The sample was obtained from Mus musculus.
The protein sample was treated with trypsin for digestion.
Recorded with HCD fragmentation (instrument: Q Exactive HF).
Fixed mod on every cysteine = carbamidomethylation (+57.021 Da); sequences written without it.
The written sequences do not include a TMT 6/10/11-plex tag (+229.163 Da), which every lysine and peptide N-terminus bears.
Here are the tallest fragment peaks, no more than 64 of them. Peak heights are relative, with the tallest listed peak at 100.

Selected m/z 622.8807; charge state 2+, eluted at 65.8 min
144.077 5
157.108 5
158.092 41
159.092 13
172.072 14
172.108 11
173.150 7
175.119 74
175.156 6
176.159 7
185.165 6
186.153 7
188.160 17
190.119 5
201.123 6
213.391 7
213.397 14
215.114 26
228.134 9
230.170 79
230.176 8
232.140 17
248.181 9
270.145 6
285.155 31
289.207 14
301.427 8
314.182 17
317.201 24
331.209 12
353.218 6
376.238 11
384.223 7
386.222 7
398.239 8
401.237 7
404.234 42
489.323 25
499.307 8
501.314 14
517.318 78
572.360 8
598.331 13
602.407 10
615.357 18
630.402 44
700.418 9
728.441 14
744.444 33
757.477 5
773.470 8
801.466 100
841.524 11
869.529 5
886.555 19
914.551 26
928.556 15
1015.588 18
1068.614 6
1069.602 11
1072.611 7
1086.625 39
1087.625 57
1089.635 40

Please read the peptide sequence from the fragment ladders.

The precursor at m/z 622.8807 with charge 2+ has a neutral mass of 1243.747 Da.

We read the y series from the C-terminus, starting from water plus a proton (19.018):
y1 175.119: +156.101 = R
y2 232.140: +57.021 = G
y3 331.209: +99.069 = V
y5 501.314: +170.105 = a mass that would fit A + V, or G + L/I
y6 615.357: +114.043 = N
y7 728.441: +113.084 = L/I
y8 841.524: +113.083 = L/I
y9 928.556: +87.032 = S
Beyond the last y ion, up to the whole peptide (MH+): 316.20 = S with the terminal +229.16

The b series is read from the N-terminus and starts from a proton (1.007):
b1 317.201: +316.194 = S with the terminal +229.16
b2 404.234: +87.033 = S
b3 517.318: +113.084 = L/I
b4 630.402: +113.084 = L/I
b5 744.444: +114.042 = N
b6 801.466: +57.022 = G
b7 914.551: +113.085 = L/I
Beyond the last b ion, up to the whole peptide (MH+, less water): 312.19 = perhaps R + R

So the match is SSLINGLVGR, and its mass works out to 1243.745 Da. These steps cannot tell L from I.

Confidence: 99%
Marked peaks: 801.466 b6, 230.170 whole tag, 517.318 b3, 175.119 y1, 630.402 b4, 404.234 b2, 158.092 y1-NH3, 744.444 b5, 285.155 int ING, 914.551 b7, 215.114 y2-NH3, 489.323 a3, 317.201 b1, 886.555 a7, 615.357 y6, 314.182 y3-NH3, 232.140 y2, 928.556 y9, 501.314 y5, 172.072 int NG, 289.207 a1, 728.441 y7, 598.331 y6-NH3, 331.209 y3, 841.524 y8, 376.238 a2, 602.407 a4, 228.134 int IN, 773.470 a6, 398.239 int LING, 499.307 b3-H2O, 386.222 b2-H2O, 384.223 int NGLV, 201.123 int SL, 157.108 y1-H2O, 144.077 int NG-CO